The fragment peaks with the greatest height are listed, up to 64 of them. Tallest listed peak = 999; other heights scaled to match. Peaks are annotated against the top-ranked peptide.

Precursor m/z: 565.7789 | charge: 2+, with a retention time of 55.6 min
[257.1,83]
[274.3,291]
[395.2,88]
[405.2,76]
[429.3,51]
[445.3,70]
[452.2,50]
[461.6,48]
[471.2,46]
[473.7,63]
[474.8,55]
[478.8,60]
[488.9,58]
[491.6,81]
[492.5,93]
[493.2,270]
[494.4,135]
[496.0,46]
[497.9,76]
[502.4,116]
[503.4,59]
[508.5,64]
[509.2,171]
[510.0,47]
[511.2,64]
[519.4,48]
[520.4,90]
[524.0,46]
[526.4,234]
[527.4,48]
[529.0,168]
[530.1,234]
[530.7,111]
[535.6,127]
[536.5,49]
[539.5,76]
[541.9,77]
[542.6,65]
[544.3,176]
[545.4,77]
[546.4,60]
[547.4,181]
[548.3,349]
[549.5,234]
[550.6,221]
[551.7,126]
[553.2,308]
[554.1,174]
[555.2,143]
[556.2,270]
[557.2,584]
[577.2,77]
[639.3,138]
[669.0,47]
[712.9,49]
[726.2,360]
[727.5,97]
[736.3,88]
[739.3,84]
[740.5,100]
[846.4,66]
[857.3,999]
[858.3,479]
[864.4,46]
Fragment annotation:
- 274.3: b(2)
- 395.2: y(3)
- 405.2: b(3)
- 509.2: y(8)^2+ or y(4)-NH3
- 526.4: y(4)
- 527.4: y(4) isotope
- 557.2: precursor-H2O^2+
- 639.3: y(5)
- 726.2: y(6)
- 736.3: b(6)
- 846.4: b(7)-H2O
- 857.3: y(7)
- 858.3: y(7) isotope
- 864.4: b(7)
Ranking:
#1 LC(cam)MSLMQNK(+6): firm
PTMs: carbamidomethylation on C2 and a heavy SILAC label on K9
Elemental formula: C39[13C]6H81N13O14S3
Precursor mass error: +3.8 ppm
Precursor neutral mass: 1129.543 Da

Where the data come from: Origin (species): Mus musculus. Experimental condition: strain: TtT/GF; material: cultured cells; silac mix: vehicle (light) and SB431542 TGFβ receptor I inhibitor (heavy); fraction: fraction 24. Digest: trypsin. The peptides were measured on LTQ Orbitrap. The fragment scans are low resolution (about ±0.5 m/z).